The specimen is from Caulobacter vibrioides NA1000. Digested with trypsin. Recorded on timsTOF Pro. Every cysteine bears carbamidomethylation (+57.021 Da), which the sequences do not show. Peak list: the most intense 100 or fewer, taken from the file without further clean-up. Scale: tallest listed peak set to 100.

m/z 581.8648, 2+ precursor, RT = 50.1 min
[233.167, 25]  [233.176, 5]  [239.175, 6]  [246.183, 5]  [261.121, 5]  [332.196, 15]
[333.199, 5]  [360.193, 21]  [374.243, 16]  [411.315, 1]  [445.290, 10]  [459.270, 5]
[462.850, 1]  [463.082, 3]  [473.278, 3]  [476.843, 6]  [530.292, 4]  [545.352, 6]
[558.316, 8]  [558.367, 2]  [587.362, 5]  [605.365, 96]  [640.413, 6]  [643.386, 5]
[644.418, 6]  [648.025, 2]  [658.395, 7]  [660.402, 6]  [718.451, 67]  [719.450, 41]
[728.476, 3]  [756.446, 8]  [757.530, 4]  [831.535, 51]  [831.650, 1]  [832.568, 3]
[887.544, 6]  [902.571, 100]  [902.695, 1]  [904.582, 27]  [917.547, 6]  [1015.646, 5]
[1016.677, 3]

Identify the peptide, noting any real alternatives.
FLALLPYVVK
Confidence: firm, 99%
Could also be: -

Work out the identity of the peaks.
a2: 233.17
y2: 246.18
b3: 332.20
b3 isotope: 333.20
internal PYV: 360.19
internal LPYV: 473.28
b5: 558.37
y5: 605.37
y6: 718.45
y6 isotope: 719.45
y7: 831.54
y8: 902.57
b8: 917.55
y9: 1015.65

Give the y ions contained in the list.
y2, y5, y6, y7, y8 and y9.

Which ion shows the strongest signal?
Assignment for m/z 902.571: y8, i.e. the last 8 residues (ALLPYVVK), charge 1+.